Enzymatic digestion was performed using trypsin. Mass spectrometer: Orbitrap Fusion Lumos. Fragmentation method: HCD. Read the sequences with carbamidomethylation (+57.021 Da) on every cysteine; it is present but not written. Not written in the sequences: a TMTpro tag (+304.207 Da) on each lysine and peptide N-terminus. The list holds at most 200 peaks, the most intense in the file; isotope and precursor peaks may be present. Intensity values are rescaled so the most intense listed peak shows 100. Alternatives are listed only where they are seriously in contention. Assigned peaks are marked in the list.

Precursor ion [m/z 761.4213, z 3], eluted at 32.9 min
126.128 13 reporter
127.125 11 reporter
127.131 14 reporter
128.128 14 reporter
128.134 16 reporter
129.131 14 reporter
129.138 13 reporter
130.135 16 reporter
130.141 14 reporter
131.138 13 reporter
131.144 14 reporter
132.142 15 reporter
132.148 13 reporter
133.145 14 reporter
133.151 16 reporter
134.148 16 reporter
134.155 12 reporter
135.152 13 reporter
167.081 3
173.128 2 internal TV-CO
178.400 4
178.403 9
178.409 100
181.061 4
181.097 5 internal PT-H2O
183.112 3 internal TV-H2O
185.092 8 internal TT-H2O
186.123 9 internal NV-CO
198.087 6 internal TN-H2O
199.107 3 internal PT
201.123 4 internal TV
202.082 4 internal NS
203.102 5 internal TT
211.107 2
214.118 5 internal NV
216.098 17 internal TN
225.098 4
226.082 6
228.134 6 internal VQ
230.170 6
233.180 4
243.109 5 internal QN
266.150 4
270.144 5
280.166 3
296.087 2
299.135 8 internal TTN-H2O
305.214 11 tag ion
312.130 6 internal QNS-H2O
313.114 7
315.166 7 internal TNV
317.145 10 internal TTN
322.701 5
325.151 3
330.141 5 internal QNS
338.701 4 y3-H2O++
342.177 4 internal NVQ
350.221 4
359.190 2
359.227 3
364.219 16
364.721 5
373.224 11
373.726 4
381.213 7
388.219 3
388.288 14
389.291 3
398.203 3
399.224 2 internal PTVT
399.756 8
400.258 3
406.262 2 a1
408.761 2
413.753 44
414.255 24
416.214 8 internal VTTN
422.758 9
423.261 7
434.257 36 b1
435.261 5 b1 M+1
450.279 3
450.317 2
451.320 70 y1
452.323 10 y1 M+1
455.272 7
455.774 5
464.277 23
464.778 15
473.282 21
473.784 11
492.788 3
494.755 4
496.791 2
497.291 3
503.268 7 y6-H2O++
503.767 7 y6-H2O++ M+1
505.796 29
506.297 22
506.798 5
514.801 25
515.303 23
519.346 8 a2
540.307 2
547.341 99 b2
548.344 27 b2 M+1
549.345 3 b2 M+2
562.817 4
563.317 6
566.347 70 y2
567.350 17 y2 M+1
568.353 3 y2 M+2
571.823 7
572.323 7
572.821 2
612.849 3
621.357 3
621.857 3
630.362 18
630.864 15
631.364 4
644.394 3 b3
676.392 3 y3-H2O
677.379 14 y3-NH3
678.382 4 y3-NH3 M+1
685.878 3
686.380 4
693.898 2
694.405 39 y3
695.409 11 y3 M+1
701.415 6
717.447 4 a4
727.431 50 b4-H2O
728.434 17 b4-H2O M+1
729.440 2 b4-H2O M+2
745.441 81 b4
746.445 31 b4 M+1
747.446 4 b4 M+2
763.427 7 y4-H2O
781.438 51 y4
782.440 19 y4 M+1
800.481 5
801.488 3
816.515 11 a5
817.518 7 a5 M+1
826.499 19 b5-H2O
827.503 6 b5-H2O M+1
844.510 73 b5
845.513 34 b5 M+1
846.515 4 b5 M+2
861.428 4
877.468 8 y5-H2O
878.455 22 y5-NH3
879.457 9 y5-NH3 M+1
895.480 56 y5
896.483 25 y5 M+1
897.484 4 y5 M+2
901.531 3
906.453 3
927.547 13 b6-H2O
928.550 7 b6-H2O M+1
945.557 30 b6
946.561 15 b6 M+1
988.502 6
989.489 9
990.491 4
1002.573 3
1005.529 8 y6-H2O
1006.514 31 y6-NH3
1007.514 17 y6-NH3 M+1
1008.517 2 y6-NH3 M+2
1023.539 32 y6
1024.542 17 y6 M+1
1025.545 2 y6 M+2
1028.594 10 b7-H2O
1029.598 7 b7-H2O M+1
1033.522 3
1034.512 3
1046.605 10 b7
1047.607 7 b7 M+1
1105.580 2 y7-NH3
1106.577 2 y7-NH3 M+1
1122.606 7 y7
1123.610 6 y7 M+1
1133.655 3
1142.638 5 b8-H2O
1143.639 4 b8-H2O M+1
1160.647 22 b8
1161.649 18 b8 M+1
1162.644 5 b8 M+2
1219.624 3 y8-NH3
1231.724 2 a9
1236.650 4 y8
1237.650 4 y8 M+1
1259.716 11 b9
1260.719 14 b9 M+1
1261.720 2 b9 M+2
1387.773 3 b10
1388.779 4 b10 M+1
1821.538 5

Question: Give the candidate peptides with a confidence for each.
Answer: ELPTVTTNVQNSQDK, probability 0.99

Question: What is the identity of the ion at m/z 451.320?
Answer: For m/z 451.320, the assignment is y1: the last residue (K), charge 1+.

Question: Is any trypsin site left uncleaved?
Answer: Missed cleavages: none.

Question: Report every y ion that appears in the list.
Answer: y1, y2, y3, y4, y5, y6, y7 and y8.